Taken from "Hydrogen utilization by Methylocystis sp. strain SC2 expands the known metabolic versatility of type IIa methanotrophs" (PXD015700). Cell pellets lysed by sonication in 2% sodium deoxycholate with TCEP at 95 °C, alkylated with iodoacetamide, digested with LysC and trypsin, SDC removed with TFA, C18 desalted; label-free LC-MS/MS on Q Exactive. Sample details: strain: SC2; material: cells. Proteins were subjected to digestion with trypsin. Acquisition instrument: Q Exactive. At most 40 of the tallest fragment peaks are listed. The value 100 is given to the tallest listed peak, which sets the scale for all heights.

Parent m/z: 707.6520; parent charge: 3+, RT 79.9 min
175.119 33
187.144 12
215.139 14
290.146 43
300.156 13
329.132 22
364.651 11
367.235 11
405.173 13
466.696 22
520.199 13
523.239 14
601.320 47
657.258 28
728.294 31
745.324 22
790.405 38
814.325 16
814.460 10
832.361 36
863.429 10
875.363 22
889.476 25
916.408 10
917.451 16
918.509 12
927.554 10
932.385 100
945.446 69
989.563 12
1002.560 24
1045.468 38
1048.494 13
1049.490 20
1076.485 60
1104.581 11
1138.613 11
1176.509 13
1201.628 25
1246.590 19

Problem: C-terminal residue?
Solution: The residue is arginine (R).

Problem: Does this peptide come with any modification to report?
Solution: No, none to report.

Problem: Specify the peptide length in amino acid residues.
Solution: A total of 18 residues.

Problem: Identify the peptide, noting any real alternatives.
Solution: RDLNMDSLMIGFAHDDDR [99%]

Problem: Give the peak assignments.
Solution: 175.12 -> y1 | 290.15 -> y2 | 329.13 -> y5(2+) | 364.65 -> y6(2+) | 405.17 -> y3 | 466.70 -> y8(2+) | 520.20 -> y4 | 523.24 -> y9(2+) | 657.26 -> y5 | 728.29 -> y6 | 745.32 -> b6 | 832.36 -> b7 | 875.36 -> y7 | 916.41 -> b16(2+) | 917.45 -> a8 | 932.39 -> y8 | 945.45 -> b8 | 1045.47 -> y9 | 1048.49 -> a9 | 1076.49 -> b9 | 1176.51 -> y10 | 1246.59 -> b11